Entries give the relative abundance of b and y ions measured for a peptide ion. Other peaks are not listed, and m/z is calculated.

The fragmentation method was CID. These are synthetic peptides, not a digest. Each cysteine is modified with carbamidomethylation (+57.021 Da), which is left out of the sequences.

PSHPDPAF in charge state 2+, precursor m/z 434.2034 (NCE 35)
-----
166.086=48 = y1
237.123=5 = y2
267.619=2 = b5++
316.145=13 = b6++
322.151=18 = b3
334.176=49 = y3
342.161=30 = y6++
351.664=100 = b7++
385.677=1 = y7++
419.204=5 = b4
449.203=2 = y4
534.231=61 = b5
546.256=30 = y5
631.283=5 = b6
683.315=2 = y6
702.321=88 = b7
770.347=4 = y7
-----

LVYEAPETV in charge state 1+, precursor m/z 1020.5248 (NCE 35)
-----
445.229=100 = y4
505.266=4 = b4
516.266=27 = y5
576.303=47 = b5
645.309=6 = y6
673.356=6 = b6
802.398=18 = b7
808.372=25 = y7
903.446=75 = b8
-----

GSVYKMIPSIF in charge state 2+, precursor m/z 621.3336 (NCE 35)
-----
279.170=2 = y2
407.193=3 = b4
463.255=64 = y4
482.252=3 = b9++
535.287=2 = b5
538.794=28 = b10++
549.307=2 = y9++
576.339=5 = y5
592.823=100 = y10++
666.328=12 = b6
707.380=2 = y6
779.412=72 = b7
835.475=2 = y7
876.465=2 = b8
963.497=6 = b9
998.538=3 = y8
1076.581=8 = b10
-----

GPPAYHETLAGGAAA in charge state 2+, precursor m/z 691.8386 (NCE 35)
-----
346.172=4 = y5
417.209=5 = y6
486.235=2 = b5
530.293=4 = y7
547.767=3 = b11++
566.275=2 = y12++
576.278=6 = b12++
611.796=62 = b13++
614.801=2 = y13++
623.294=2 = b6
631.341=2 = y8
647.315=100 = b14++
663.328=2 = y14++
752.336=4 = b7
760.384=1 = y9
853.384=4 = b8
897.442=3 = y10
966.468=13 = b9
1037.505=21 = b10
1060.506=2 = y11
1094.526=4 = b11
1151.548=3 = b12
1222.585=3 = b13
1228.596=3 = y13
-----

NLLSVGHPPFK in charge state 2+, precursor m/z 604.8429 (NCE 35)
-----
228.134=12 = b2
313.176=7 = y5++
341.218=24 = b3
341.687=5 = y6++
361.203=3 = b7++
391.234=7 = y3
409.730=11 = b8++
428.250=21 = b4
434.737=2 = y8++
458.256=4 = b9++
488.287=100 = y4
491.279=31 = y9++
527.319=5 = b5
547.821=16 = y10++
584.340=6 = b6
625.346=11 = y5
682.367=45 = y6
721.399=68 = b7
781.436=23 = y7
818.452=6 = b8
868.468=70 = y8
981.552=21 = y9
1062.573=7 = b10
1094.636=4 = y10
-----

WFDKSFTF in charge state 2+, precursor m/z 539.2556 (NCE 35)
-----
166.086=36 = y1
267.134=23 = y2
289.142=27 = b4++
334.155=32 = b2
414.202=9 = y3
449.182=5 = b3
456.716=100 = b7++
501.234=9 = y4
629.329=14 = y5
744.356=95 = y6
811.377=23 = b6
891.425=14 = y7
912.425=68 = b7
-----

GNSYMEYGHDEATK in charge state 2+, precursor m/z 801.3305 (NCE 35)
-----
248.160=4 = y2
259.104=3 = b3
319.198=9 = y3
422.167=3 = b4
448.240=18 = y4
460.709=2 = y8++
525.230=3 = y9++
553.208=3 = b5
563.267=24 = y5
590.751=12 = y10++
672.282=38 = y11++
677.754=2 = b12++
682.250=8 = b6
700.326=29 = y6
715.798=57 = y12++
728.278=2 = b13++
757.348=93 = y7
772.820=4 = y13++
845.313=5 = b7
902.335=10 = b8
920.411=100 = y8
1039.394=19 = b9
1049.453=78 = y9
1154.421=26 = b10
1180.494=67 = y10
1283.463=21 = b11
1343.557=11 = y11
1354.500=19 = b12
1430.589=6 = y12
1455.548=14 = b13
-----

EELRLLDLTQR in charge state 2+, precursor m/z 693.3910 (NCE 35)
-----
404.225=3 = y3
491.782=3 = b8++
507.806=3 = y8++
517.309=87 = y4
528.278=4 = b4
564.348=100 = y9++
606.335=3 = b10++
628.870=21 = y10++
632.336=8 = y5
745.420=5 = y6
754.446=4 = b6
858.504=9 = y7
869.473=79 = b7
982.557=4 = b8
1083.604=3 = b9
1211.663=5 = b10
-----

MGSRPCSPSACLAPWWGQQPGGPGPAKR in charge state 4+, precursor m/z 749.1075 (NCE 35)
-----
480.705=1 = b9++
516.224=4 = b10++
540.279=20 = y15+++
563.958=5 = y16+++
575.310=3 = y12++
596.239=9 = b11++
652.781=15 = b12++
654.997=2 = y18+++
668.349=5 = y13++
678.676=13 = y19+++
688.299=40 = b13++
689.286=11 = b6
736.826=3 = b14++
740.037=7 = y21+++
761.389=2 = y14++
776.318=4 = b7
809.916=100 = y15++
836.474=1 = y9
845.434=32 = y16++
854.742=2 = y24+++
901.976=16 = y17++
922.905=1 = b16++
935.787=2 = y26+++
954.794=9 = y27+++
960.403=2 = b9
981.991=12 = y18++
1017.510=5 = y19++
1031.440=2 = b10
1061.026=2 = y20++
1375.592=2 = b13
-----

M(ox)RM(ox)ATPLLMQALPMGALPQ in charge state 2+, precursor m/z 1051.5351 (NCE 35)
-----
357.213=10 = y3
451.179=1 = b3
485.272=1 = y5
522.216=2 = b4
623.264=11 = b5
638.814=5 = b11++
695.356=4 = b12++
713.365=64 = y7
743.883=1 = b13++
809.403=2 = b14++
826.449=11 = y8
833.401=11 = b7
837.914=6 = b15++
873.432=45 = b16++
897.486=10 = y9
929.974=85 = b17++
946.485=16 = b8
978.501=13 = b18++
1025.545=8 = y10
1077.525=11 = b9
1156.585=7 = y11
1205.584=10 = b10
1269.669=3 = y12
1276.621=15 = b11
1389.705=100 = b12
1479.806=14 = y14
1486.758=1 = b13
1617.798=6 = b14
1674.820=1 = b15
1745.857=7 = b16
1858.941=39 = b17
-----